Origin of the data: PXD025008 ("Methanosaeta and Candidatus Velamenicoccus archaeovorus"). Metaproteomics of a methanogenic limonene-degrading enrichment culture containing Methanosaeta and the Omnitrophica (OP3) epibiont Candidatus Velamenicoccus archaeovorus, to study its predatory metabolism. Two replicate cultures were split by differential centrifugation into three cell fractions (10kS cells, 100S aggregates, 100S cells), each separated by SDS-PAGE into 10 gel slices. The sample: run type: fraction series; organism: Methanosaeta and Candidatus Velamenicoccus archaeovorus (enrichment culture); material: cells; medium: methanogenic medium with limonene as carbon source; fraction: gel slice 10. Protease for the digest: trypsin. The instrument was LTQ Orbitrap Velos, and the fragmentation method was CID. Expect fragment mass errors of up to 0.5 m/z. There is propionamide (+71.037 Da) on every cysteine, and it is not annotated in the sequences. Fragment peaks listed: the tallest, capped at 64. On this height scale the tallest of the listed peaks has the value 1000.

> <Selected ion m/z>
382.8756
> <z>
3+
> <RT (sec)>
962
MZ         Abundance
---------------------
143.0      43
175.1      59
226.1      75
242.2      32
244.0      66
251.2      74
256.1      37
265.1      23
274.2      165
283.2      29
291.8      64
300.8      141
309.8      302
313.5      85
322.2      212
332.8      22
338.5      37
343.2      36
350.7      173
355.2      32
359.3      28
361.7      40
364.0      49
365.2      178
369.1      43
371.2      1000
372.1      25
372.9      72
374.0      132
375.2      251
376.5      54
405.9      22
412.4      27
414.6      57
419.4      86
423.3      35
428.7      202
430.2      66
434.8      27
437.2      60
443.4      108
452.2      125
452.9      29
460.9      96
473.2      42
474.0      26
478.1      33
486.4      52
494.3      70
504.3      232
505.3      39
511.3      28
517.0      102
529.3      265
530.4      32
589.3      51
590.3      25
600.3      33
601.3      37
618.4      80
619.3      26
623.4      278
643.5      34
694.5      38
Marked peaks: 309.8 is y5^2; 529.3 is b5; 375.2 is y3; 504.3 is y4; 322.2 is b6^2; 274.2 is y2; 300.8 is y5-H2O^2; 452.2 is y8^2; 443.4 is y8-H2O^2; 618.4 is y5; 226.1 is b2-H2O; 430.2 is b4; 437.2 is b8^2; 175.1 is y1; 505.3 is y4+i; 343.2 is b3; 530.4 is b5+i; 359.3 is y6^2; 619.3 is y5+i; 265.1 is b5^2
First choice: DKVSVNETVR 0.99
Modifications: none | Molecular formula: C47H83N15O18 | Theoretical neutral mass: 1145.6041 Da | Error: +0.8 ppm | Share of listed intensity explained: 38% | Backbone bonds with an ion: 8 of 9 | Order taken from the database: D1-K2